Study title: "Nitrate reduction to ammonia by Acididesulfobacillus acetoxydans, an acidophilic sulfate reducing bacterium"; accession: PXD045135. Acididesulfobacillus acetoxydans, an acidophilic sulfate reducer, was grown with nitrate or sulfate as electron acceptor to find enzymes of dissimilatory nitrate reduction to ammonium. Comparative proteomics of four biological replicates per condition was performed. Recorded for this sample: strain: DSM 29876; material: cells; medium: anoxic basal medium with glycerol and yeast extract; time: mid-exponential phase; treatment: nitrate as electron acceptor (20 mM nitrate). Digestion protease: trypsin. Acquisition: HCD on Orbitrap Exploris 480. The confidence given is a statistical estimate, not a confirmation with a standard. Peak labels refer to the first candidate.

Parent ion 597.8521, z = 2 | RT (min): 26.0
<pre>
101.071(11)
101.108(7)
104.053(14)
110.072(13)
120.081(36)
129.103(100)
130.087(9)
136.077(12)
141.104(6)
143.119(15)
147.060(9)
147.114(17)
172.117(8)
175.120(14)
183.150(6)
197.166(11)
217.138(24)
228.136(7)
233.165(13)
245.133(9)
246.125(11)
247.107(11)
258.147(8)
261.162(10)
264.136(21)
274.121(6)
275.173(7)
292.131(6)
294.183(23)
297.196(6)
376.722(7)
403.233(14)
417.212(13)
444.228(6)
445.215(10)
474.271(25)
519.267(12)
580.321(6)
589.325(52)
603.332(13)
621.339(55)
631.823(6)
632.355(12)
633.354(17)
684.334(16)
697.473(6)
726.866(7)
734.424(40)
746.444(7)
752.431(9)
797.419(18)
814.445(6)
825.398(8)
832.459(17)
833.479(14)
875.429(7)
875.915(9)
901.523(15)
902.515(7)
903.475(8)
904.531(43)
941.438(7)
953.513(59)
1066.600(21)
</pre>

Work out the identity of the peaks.
y1: 147.114
y2: 294.183
y5: 684.334
y6: 797.419
y8: 953.513
y9: 1066.600
b8: 901.523
y1-H2O: 129.103
y1-NH3: 130.087
a1: 101.108
imm Q: 101.071
imm F: 120.081

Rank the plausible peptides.
KIGVIFQDFK (99%)
Likely co-fragmented peptide: QYGLIFAGAQK, 2+, precursor 598.33. Ions: y2 275.173, b2 292.131, y4 403.233, y5 474.271, y6 621.339, y7 734.424, y9 904.531